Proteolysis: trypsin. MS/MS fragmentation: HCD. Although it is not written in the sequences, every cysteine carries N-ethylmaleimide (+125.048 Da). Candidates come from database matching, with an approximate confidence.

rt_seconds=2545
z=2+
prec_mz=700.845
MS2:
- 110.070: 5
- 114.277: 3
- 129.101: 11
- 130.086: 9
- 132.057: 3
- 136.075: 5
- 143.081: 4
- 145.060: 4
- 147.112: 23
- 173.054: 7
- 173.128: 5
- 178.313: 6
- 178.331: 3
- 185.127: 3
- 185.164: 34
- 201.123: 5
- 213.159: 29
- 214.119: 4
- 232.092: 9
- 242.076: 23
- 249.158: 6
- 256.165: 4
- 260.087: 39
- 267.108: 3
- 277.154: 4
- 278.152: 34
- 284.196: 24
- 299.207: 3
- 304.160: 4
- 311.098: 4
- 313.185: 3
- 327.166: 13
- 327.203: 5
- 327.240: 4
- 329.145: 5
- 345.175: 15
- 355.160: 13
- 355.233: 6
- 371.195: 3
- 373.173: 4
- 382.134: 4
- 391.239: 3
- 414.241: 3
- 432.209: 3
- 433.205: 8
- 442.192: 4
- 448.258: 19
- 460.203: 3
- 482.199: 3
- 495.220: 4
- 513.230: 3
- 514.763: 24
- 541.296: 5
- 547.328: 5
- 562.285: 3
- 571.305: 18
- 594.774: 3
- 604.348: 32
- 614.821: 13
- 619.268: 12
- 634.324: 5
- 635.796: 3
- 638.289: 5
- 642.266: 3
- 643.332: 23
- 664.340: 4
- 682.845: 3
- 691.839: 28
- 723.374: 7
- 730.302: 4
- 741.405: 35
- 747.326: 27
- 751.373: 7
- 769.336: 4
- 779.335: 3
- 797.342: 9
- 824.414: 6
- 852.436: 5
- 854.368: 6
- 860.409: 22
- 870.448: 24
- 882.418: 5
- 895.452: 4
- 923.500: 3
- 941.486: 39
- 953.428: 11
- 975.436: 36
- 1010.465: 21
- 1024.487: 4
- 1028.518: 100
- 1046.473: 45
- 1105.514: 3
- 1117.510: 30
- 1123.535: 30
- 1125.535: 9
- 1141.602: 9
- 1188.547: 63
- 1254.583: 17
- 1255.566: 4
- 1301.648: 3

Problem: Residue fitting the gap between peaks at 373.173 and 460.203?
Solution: The difference is 87.030, which corresponds to serine (S), residue mass 87.032.

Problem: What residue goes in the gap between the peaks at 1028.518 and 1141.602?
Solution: It works out to 113.084, which fits leucine or isoleucine (L/I) (residue mass 113.084).

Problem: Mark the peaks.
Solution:
147.112: y1 +K
278.152: y2 +M
547.328: y5 +LGV
604.348: y6 +G
741.405: y7 +H
870.448: y8 +E
941.486: y9 +A
1028.518: y10 +S
514.763: y10++
1141.602: y11 +I
571.305: y11++
614.821: y12++ +S
643.332: y13++ +G
173.054: b2 +DG
260.087: b3 +S
373.173: b4 +I
460.203: b5 +S
797.342: b8 +AEH
854.368: b9 +G
1123.535: b12 +LGV
1254.583: b13 +M
129.101: y1-H2O
130.086: y1-NH3
852.436: y8-H2O
634.324: y13-H2O++
242.076: b3-H2O
355.160: b4-H2O
442.192: b5-H2O
513.230: b6-H2O
642.266: b7-H2O
779.335: b8-H2O
145.060: a2
232.092: a3
345.175: a4
432.209: a5
691.839: parent-H2O++
173.128: internal SI-CO
201.123: internal SI
267.108: internal EH
327.203: internal GLGV
110.070: imm. H

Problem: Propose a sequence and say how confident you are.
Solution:
1) DGSISAEHGLGVMK (prob. 0.99)
Likely interfering peptide: VLAAADIQADEER (2+), giving b2 213.159, b3 284.196, y2 304.160, b4 355.233, y3 433.205, b6 541.296, y5 619.268, y6 747.326, y7 860.409, y8 975.436, y9 1046.473, y10 1117.510, y11 1188.547